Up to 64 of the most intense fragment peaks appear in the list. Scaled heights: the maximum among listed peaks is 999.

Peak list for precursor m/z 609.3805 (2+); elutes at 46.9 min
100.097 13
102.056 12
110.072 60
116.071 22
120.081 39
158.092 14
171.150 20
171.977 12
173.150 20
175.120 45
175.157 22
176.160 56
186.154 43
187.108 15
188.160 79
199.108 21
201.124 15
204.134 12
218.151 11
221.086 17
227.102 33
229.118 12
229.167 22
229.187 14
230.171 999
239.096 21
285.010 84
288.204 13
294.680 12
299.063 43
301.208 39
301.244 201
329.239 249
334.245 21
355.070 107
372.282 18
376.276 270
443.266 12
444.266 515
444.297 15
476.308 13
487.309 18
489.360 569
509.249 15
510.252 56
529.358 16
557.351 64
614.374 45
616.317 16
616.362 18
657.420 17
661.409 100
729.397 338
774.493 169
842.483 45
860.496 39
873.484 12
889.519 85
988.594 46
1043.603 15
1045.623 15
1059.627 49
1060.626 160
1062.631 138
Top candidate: [+229.1629]-VDLGDLK[+229.1629] - very high
Formula: C49[13C]8H98N10[15N]2O16
Calculated monoisotopic mass: 1216.7433 Da
Matched intensity: 70%
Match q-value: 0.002
Measured neutral mass: 1216.746 Da
Marked peaks: 376.276 = y1+, 489.360 = y2+, 661.409 = y4+, 774.493 = y5+, 889.519 = y6+, 329.239 = b1+, 444.266 = b2+, 557.351 = b3+, 614.374 = b4+, 729.397 = b5+, 842.483 = b6+, 301.244 = a1+, 529.358 = a3+, 201.124 = int(DL-CO), 229.118 = int(DL), 230.171 = tag ion

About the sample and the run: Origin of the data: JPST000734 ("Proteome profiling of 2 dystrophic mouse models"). Source organism: Mus musculus. Experimental condition: strain: C57BL/6 background; material: tibialis anterior muscle; health: mixed: healthy and Duchenne muscular dystrophy models; time: 80 weeks of age; multiplexed genotypes: wild type, mdx, mdx52 (3 mice each); fraction: IEF fraction 28. The digestion used trypsin. The spectra come from Q Exactive, and fragmentation was by HCD.